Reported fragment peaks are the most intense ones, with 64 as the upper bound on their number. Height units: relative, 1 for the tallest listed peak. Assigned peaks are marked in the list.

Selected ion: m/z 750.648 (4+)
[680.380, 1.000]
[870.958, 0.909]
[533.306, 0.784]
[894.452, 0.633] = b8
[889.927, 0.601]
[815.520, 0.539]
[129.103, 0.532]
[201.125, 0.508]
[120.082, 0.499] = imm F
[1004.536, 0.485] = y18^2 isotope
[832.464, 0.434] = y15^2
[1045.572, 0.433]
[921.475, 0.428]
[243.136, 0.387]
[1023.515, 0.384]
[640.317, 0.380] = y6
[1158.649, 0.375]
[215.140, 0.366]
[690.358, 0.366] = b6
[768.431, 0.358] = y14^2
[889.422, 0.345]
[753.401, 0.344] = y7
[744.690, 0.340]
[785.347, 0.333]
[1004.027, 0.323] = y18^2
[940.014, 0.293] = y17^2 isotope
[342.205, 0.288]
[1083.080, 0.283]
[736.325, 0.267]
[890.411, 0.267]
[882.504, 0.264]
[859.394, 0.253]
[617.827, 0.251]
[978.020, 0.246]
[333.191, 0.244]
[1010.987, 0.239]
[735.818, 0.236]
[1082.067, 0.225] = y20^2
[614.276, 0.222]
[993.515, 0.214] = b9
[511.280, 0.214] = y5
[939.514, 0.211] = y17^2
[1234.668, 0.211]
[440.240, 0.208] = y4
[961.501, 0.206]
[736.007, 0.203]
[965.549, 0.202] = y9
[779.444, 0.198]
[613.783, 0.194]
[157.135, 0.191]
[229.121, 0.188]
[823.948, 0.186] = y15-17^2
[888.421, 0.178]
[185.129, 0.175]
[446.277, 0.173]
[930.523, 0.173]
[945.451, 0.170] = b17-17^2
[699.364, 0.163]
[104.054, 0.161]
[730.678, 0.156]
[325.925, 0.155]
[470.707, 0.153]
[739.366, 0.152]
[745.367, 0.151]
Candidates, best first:
1. KYNGQVFGVEDVQDVVEKVLIEAGHAR (prob. 0.90)
Modified residues: none | Elemental formula: C133H211N37O42 | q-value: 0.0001 | Order taken from the database: K1-V6, D11-V12, D14-K18, V19-L20, G24-R27

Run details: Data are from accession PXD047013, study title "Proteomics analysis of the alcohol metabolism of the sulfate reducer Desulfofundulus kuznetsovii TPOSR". The sample is from Desulfofundulus sp. TPOSR. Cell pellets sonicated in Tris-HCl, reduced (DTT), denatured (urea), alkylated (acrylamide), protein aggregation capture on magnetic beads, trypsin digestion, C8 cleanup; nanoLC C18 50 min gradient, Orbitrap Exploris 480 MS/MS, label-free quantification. The sample: strain: TPOSR (DSM 110707); genome: GCF_011393055.1; material: cells; treatment: lactate (20 mM) as electron donor; time: mid-exponential phase. The protease here was trypsin. MS2 spectra: HCD, acquired on Orbitrap Exploris 480.